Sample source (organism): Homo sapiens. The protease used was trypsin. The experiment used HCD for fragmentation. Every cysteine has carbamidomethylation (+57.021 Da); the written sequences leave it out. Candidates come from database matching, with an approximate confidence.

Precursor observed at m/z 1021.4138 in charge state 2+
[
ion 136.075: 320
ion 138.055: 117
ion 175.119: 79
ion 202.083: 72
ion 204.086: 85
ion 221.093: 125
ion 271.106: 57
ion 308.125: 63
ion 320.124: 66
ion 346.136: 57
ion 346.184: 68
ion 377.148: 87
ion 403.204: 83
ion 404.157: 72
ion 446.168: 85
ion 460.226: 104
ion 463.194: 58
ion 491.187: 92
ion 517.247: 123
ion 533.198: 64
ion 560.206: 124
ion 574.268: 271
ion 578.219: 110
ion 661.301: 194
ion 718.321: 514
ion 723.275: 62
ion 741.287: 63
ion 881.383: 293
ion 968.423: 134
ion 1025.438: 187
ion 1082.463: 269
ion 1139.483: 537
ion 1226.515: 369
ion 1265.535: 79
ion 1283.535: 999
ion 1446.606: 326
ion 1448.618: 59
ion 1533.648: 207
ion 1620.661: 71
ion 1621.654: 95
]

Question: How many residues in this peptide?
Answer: The peptide has 25 residues.

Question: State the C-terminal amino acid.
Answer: Arginine, symbol R.

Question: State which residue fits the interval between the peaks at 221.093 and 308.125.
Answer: Measured gap 87.032 versus residue mass 87.032: a match to serine (S).

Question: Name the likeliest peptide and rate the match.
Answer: YGSGGSSYGSGGGSYGSGGGGGGGR
Confidence in the match: 0.99

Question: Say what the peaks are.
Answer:
- imm Y, 136.075
- y1, 175.119
- internal GSG, 202.083
- b2, 221.093
- b3, 308.125
- y4, 346.184
- y5, 403.204
- b5-18, 404.157
- y6, 460.226
- b6-18, 491.187
- y7, 517.247
- y8, 574.268
- b7-18, 578.219
- y9, 661.301
- y10, 718.321
- b8-18, 741.287
- y11, 881.383
- y12, 968.423
- y13, 1025.438
- y14, 1082.463
- y15, 1139.483
- y16, 1226.515
- y17-18, 1265.535
- y17, 1283.535
- y18, 1446.606
- y19, 1533.648
- y20, 1620.661
- y20 isotope, 1621.654

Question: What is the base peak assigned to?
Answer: Peak m/z 1283.535 -> y17: the last 17 residues (GSGGGSYGSGGGGGGGR), charge 1+.

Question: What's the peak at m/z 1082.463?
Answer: The ion y14 gives the peak at m/z 1082.463; it corresponds to the last 14 residues (GGSYGSGGGGGGGR), charge 1+.